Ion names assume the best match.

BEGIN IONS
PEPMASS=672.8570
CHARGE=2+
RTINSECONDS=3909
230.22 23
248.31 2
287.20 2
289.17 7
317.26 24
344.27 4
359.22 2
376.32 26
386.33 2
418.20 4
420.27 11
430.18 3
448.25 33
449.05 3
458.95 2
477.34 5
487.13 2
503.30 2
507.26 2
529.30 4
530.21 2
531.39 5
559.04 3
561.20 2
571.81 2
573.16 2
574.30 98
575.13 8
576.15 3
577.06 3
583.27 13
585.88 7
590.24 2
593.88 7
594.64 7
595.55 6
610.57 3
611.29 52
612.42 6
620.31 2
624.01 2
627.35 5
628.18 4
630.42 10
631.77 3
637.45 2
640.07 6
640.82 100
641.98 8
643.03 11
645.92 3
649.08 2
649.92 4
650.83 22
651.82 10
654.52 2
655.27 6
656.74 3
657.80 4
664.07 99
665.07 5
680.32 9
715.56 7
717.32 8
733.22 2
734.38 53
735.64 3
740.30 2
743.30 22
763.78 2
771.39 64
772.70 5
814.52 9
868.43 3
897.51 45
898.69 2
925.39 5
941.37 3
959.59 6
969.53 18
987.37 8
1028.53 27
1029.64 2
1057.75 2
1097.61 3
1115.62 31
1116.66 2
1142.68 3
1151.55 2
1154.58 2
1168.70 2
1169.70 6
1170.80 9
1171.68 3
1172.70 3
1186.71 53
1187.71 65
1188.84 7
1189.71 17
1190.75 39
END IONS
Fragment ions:
- 376.32: y1 +K(tmt)
- 477.34: y2 +T
- 574.30: y3 +P
- 734.38: y4 +C(cam)
- 897.51: y5 +Y
- 1028.53: y6 +M
- 317.26: b1 +(tmt)-S
- 448.25: b2 +M
- 611.29: b3 +Y
- 771.39: b4 +C(cam)
- 868.43: b5 +P
- 969.53: b6 +T
- 430.18: b2-H2O
- 289.17: a1
- 420.27: a2
- 583.27: a3
- 664.07: p-H2O^2
- 449.05: b2 M+1
- 575.13: y3 M+1
- 612.42: b3 M+1
- 898.69: y5 M+1
- 1029.64: y6 M+1
First choice: (tmt)-SMYC(cam)PTK(tmt) (high, 99%)
Mods: a TMT 6/10/11-plex tag on the N-terminus, carbamidomethylation on C4 and a TMT 6/10/11-plex tag on K7; Formula: C53[13C]8H99N11[15N]2O16S2; Bond coverage: 6 of 6; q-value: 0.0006; Organism: Paratrimastix pyriformis; Measured neutral mass: 1343.699 Da; Termini: one end was not made by the enzyme

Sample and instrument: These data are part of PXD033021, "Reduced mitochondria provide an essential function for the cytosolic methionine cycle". The sample comes from Paratrimastix pyriformis. Experimental condition: material: cells; tmt channels: differential centrifugation subcellular fractions (LOPIT). Protein digestion was performed with trypsin. Acquisition details: instrument Orbitrap Fusion, fragmentation CID. Fragment tolerance: 0.5 m/z.